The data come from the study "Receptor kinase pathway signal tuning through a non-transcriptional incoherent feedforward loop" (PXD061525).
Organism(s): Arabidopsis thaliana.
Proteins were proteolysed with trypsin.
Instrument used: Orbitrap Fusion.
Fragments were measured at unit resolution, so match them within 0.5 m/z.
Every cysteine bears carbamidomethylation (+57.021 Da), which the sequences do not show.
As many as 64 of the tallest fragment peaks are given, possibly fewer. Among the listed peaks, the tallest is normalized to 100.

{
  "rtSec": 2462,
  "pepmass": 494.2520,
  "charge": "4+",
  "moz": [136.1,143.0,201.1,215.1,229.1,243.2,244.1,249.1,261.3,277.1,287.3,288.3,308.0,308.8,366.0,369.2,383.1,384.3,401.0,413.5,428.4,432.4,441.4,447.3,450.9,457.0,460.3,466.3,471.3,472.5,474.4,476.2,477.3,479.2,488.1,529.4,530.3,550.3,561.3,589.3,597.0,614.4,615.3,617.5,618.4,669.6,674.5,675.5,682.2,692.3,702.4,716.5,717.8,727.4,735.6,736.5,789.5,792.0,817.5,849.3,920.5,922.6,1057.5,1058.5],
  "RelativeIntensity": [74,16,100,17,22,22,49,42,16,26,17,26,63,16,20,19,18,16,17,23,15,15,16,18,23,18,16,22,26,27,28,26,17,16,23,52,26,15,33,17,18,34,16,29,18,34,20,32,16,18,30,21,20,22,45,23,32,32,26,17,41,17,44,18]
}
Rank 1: DLYINQAVHMDISGNRK
Confidence: confident, 99%
Molecular formula: C84H136N26O27S | Mass error: -0.0 ppm | Neutral mass: 1972.979 Da | Order not shown by the fragments: D1-L2, N5-Q6, A7-V8, G14-K17
Fragment ions: 474.4 y4, 561.3 y5, 674.5 y6, 789.5 y7, 920.5 y8, 1057.5 y9, 529.4 y9^2, 614.4 y11^2, 735.6 y13^2, 792.0 y14^2, 229.1 b2, 201.1 a2, 136.1 Y immonium, 1058.5 y9 isotope